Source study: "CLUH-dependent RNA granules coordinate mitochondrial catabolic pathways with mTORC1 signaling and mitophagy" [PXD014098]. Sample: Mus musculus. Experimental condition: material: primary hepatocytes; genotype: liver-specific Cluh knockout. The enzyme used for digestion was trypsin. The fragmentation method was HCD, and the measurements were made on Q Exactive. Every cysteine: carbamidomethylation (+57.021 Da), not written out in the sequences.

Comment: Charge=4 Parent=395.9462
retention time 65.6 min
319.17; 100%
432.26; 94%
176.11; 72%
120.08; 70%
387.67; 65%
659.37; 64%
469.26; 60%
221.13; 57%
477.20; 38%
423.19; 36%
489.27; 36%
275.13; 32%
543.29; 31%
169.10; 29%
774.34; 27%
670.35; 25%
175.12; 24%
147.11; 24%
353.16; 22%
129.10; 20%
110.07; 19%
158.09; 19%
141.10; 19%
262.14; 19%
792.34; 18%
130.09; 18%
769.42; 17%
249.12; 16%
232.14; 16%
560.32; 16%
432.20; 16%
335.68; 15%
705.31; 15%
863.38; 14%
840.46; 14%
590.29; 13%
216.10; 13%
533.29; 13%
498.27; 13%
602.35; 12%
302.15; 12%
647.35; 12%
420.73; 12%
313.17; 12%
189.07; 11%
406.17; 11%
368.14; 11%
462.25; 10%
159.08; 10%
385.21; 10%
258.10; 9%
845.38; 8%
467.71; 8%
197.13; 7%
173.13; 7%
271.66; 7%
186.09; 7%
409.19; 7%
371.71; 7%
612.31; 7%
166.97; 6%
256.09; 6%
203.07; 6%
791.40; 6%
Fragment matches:
110.07 H immonium
158.09 y_1-NH3
159.08 internal-SA
175.12 y_1
203.07 internal-DS
216.10 internal-SQ
232.14 y_2
271.66 y_5-H2O 2+
275.13 b_2
302.15 y_3-NH3
319.17 y_3
353.16 b_6 2+
387.67 b_7-H2O 2+
406.17 b_3
423.19 b_8-H2O 2+
432.20 b_8 2+
432.26 y_4
467.71 b_9 2+
477.20 b_4
543.29 y_5-NH3
560.32 y_5
590.29 b_5
647.35 y_6
705.31 b_6
774.34 b_7-H2O
845.38 b_8-H2O
863.38 b_8
Peptide call: HHMALDSAASQLSGR (prob. 99%)
Modified residues: none; Chemical formula: C64H105N23O22S; Precursor error: +2.0 ppm; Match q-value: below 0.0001; Measured neutral mass: 1579.756 Da; Residues whose order the peaks leave open: S7-A8